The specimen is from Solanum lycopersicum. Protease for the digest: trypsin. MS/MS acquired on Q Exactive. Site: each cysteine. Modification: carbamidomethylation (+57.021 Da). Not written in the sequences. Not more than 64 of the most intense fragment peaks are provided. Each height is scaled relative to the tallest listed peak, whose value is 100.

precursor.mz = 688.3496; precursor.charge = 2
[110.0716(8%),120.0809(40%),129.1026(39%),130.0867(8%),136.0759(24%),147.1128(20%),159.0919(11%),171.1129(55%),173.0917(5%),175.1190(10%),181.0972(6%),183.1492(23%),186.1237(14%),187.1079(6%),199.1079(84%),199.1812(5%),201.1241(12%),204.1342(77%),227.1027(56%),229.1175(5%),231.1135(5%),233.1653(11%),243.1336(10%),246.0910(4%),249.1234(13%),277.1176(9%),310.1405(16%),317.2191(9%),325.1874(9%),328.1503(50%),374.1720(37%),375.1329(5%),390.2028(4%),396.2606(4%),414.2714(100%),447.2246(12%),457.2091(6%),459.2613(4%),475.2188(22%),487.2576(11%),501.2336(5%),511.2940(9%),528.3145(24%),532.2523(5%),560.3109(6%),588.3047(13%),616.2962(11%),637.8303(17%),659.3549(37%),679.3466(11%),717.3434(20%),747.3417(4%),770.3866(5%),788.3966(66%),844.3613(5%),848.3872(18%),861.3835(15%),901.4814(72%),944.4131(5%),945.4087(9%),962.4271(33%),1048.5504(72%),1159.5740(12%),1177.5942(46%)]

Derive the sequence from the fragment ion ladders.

With m/z 688.3496 and charge 2+, the precursor has a neutral mass of 1374.685 Da.

y series, reading in from the C-terminus, initial value water plus a proton (19.018):
y1 147.1128: +128.0950 = K
y2 204.1342: +57.0214 = G
y3 317.2191: +113.0849 = L/I
y4 414.2714: +97.0523 = P
y5 528.3145: +114.0431 = N
y6 659.3549: +131.0404 = M
y7 788.3966: +129.0417 = E
y8 901.4814: +113.0848 = L/I
y9 1048.5504: +147.0690 = F
y10 1177.5942: +129.0438 = E
Last y -> MH+ (whole peptide): 198.10 = a gap that may be P + T (this step gives no order)

With a proton (1.007) as the starting point, the b ladder from the N-terminus reads:
b2 199.1079: +198.1006 = a gap that may be P + T (this step gives no order)
b3 328.1503: +129.0424 = E
b4 475.2188: +147.0685 = F
b5 588.3047: +113.0859 = L/I
b6 717.3434: +129.0387 = E
b7 848.3872: +131.0438 = M
b8 962.4271: +114.0399 = N

What the steps support is {198.1006}EFLEMNPLGK; they leave the rest open. I and L are not distinguished.

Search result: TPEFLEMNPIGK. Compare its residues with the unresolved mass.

The gap of 198.1006 is TP, calculated 198.100.
Calculated mass 1374.685 Da; observed 1374.685 Da.

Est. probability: 99%
What each peak is: 414.2714 y4 | 199.1079 b2 | 204.1342 y2 | 1048.5504 y9 | 901.4814 y8 | 788.3966 y7 | 227.1027 int PE | 171.1129 a2 | 328.1503 b3 | 1177.5942 y10 | 120.0809 imm F | 129.1026 y1-H2O | 374.1720 int PEF | 659.3549 y6 | 962.4271 b8 | 528.3145 y5 | 475.2188 b4 | 147.1128 y1 | 717.3434 b6 | 848.3872 b7 | 637.8303 y11^2 | 310.1405 b3-H2O | 186.1237 y2-H2O | 249.1234 int EF-CO | 588.3047 b5 | 447.2246 a4 | 1159.5740 y10-H2O | 679.3466 precursor-H2O^2 | 487.2576 int PEFL | 616.2962 int PEFLE | 243.1336 int LE | 325.1874 int NPI | 317.2191 y3 | 945.4087 b8-NH3 | 277.1176 int EF | 130.0867 y1-NH3 | 457.2091 b4-H2O | 560.3109 a5 | 181.0972 b2-H2O | 187.1079 y2-NH3 | 770.3866 y7-H2O | 375.1329 int EMN | 944.4131 b8-H2O | 396.2606 y4-H2O | 747.3417 int PEFLEM | 246.0910 int MN | 390.2028 int EFL